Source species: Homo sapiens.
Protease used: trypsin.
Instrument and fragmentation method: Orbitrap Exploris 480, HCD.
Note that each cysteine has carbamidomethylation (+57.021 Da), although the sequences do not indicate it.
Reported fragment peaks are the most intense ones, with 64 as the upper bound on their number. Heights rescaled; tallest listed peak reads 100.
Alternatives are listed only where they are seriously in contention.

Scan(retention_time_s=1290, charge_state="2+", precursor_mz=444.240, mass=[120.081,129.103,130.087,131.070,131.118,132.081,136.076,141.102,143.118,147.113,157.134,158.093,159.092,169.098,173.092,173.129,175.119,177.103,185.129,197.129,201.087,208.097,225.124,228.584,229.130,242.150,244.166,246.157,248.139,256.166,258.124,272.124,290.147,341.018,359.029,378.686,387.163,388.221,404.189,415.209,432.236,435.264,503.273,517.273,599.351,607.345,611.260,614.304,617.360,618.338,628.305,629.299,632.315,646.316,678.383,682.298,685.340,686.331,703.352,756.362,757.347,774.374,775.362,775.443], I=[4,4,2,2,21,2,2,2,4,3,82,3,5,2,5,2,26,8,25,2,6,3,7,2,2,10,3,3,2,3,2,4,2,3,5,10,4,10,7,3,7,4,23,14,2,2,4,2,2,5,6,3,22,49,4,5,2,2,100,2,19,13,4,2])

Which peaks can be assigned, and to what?
157.134 is a2; 158.093 is y1-NH3; 159.092 is immonium W; 173.092 is internal AE-CO; 175.119 is y1; 185.129 is b2; 201.087 is internal AE; 229.130 is y2-NH3; 246.157 is y2; 256.166 is b3; 258.124 is internal AW; 272.124 is internal AEA; 415.209 is y3-NH3; 432.236 is y3; 503.273 is y4; 614.304 is y5-H2O; 632.315 is y5; 685.340 is y6-H2O; 686.331 is y6-NH3; 703.352 is y6

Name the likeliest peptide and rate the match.
AIAEAWAR (0.99)

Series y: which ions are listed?
y1, y2, y3, y4, y5 and y6.